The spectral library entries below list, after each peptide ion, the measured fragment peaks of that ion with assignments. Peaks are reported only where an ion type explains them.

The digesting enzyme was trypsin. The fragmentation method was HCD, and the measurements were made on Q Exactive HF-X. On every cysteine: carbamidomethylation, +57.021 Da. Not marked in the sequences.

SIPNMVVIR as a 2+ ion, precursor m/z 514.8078
173.131 100 a2
175.122 46 y1
201.126 23 b2
212.106 48 internal PN
343.146 13 internal PNM
387.277 32 y3
414.747 74 y7²⁺
486.348 22 y4
617.386 43 y5
731.434 45 y6
828.487 79 y7
Reliability: very strong, 99%

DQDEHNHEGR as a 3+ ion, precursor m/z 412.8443
110.073 22 Imm-H
175.121 10 y1
232.144 34 y2
244.096 9 b2
361.188 20 y3
375.180 22 y6²⁺
430.699 16 y7-H2O²⁺
439.703 12 y7²⁺
497.217 31 y8²⁺
498.248 25 y4
552.245 14 y9-H2O²⁺
552.735 38 y9-NH3²⁺
561.249 17 y9²⁺
612.295 25 y5
618.762 100 precursor²⁺
749.352 11 y6
Reliability: very strong, 99%

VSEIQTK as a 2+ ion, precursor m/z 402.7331
101.073 5 Imm-Q
102.057 5 Imm-E
129.104 11 y1-H2O
130.089 5 y1-NH3
147.115 10 y1
159.115 33 a2
169.100 6 b2-H2O
187.110 20 b2
217.085 12 internal SE
230.117 5 internal QT
242.153 10 internal IQ
248.164 21 y2
298.145 5 b3-H2O
330.170 7 internal SEI
358.213 13 y3-H2O
359.196 16 y3-NH3
376.224 15 y3
458.231 5 internal SEIQ
489.310 27 y4
600.344 9 y5-H2O
618.354 32 y5
687.376 11 y6-H2O
705.388 100 y6
Reliability: very strong, 99%